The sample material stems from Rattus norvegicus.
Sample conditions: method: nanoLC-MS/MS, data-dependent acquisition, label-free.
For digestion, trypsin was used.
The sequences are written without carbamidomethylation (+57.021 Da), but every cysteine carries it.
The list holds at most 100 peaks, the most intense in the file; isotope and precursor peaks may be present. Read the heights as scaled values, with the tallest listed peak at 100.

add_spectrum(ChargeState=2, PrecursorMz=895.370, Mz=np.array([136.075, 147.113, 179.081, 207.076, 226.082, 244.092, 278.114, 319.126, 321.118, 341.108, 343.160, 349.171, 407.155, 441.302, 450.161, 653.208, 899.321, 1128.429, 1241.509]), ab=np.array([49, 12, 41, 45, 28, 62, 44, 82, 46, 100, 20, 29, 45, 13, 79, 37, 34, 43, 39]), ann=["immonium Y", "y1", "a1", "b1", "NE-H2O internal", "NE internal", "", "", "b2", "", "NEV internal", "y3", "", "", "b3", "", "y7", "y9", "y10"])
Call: (+43.01)-YNEVLTQCCTESDK
ID confidence: likely